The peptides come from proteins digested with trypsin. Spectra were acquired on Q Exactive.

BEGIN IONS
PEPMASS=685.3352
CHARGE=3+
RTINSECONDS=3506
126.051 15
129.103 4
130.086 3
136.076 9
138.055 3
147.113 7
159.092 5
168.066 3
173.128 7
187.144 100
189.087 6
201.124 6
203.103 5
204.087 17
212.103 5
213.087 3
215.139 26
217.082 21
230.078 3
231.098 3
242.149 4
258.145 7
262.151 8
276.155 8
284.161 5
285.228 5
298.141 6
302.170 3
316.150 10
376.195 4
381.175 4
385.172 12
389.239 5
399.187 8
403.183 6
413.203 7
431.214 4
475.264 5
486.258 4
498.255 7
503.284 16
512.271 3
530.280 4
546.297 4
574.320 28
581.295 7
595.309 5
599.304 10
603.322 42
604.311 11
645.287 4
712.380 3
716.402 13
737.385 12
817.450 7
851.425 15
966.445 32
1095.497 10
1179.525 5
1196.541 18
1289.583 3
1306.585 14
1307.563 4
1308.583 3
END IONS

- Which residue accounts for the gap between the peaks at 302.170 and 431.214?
  The gap equals 129.044 and corresponds to glutamate (E), which has a residue mass of 129.043.

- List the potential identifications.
  TLSEVSIQTEDNYANLEK
ID confidence: almost certain, 99%
Alternative assignments: -

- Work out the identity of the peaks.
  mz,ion
187.144,a(2)
966.445,y(8)
574.320,y(5)
215.139,b(2)
217.082,int SE
1196.541,y(10)
503.284,y(4)
851.425,y(7)
1306.585,y(11)-18
737.385,y(6)
599.304,b(6)-18
316.150,int SEV
1095.497,y(9)
136.076,Y immonium
276.155,y(2)
413.203,b(4)-18
147.113,y(1)
173.128,int LS-28
258.145,y(2)-18
189.087,int SE-28
201.124,int LS
403.183,int SEVS
298.141,int SEV-18
284.161,b(3)-18
389.239,y(3)
1179.525,y(10)-17
203.103,int TE-28
431.214,b(4)
530.280,b(5)
242.149,int IQ
486.258,y(4)-17
129.103,y(1)-18
1307.563,y(11)-17
512.271,b(5)-18
231.098,int TE
230.078,int DN
712.380,b(7)-18
213.087,int TE-18
130.086,y(1)-17
302.170,b(3)

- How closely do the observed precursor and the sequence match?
  Computed m/z 685.3357, giving -0.7 ppm error.